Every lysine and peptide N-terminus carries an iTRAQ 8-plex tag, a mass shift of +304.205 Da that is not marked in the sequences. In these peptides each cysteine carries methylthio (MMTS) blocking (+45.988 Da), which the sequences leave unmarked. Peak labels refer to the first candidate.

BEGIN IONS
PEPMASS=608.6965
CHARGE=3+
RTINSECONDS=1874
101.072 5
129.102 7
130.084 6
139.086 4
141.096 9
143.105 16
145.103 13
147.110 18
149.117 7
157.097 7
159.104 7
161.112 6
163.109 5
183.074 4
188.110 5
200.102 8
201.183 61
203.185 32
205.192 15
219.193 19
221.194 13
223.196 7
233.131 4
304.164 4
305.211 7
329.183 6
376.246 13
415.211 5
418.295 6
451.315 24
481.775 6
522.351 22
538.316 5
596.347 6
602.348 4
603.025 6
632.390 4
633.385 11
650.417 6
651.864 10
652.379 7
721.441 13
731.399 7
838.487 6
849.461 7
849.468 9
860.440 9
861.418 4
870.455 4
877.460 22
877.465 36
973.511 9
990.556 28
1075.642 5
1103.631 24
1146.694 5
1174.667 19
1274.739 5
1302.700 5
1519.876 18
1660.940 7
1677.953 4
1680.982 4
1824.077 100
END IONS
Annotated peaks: 451.315 = y1, 522.351 = y2, 650.417 = y3, 721.441 = y4, 376.246 = b1, 877.465 = b5, 990.556 = b6, 1103.631 = b7, 1174.667 = b8, 1302.700 = b9, 651.864 = b9^2, 633.385 = y3-17, 602.348 = b3-17, 731.399 = b4-17, 860.440 = b5-17, 973.511 = b6-17, 849.468 = a5, 603.025 = precursor-17^3, 1824.077 = precursor, 305.211 = whole tag
Shortlist:
* ASREEILAQAK, very strong
Modified residues: only the fixed ones | Precursor mass error: -2.7 ppm | Matched intensity: 46% | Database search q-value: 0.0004 | Neutral mass: 1823.068 Da

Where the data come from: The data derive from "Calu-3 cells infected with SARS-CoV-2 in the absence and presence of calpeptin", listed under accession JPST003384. Organism(s): Homo sapiens. Conditions of this sample: strain: Calu-3; material: cells. The protein sample was treated with trypsin for digestion. Acquisition was done on TripleTOF 5600.